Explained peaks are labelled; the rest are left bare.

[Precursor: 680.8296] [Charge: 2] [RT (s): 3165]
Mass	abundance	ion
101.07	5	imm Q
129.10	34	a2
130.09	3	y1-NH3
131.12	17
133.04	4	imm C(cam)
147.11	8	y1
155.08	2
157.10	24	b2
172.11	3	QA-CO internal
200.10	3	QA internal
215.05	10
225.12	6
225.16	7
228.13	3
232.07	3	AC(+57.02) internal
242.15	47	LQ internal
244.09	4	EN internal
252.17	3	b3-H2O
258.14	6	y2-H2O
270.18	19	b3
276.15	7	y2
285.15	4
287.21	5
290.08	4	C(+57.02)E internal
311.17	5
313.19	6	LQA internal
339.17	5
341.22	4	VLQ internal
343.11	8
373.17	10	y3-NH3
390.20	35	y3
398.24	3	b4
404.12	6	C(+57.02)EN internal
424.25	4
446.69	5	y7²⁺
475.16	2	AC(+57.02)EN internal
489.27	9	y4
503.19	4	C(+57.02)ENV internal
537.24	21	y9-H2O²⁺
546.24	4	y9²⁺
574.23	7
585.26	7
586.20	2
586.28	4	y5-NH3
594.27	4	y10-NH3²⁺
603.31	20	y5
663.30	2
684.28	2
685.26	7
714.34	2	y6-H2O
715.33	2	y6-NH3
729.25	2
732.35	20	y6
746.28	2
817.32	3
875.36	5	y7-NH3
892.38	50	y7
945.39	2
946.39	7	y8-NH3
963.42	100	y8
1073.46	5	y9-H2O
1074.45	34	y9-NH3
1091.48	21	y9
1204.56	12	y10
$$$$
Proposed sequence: GVLQAC(+57.02)ENVNEK (firm)
Formula: C55H93N17O21S
Intensity explained: 84%
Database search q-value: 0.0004
Residues the ladder does not order: G1-V2

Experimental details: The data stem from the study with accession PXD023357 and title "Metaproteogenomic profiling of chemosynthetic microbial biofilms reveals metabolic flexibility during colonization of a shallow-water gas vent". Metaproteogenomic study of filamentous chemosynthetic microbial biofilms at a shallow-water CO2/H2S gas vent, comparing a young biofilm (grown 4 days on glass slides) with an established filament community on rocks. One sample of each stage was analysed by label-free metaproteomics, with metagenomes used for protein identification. The sample: organism: microbial mat metagenome (Epsilon- and Gammaproteobacteria); material: filamentous microbial biofilm; setting: shallow-water marine gas vent, about 3 m depth; extract: total protein, Laemmli buffer and urea, in-gel trypsin digest; method: label-free nanoLC-MS/MS, C18, Q Exactive HF, data-dependent acquisition. Protein cleavage by trypsin.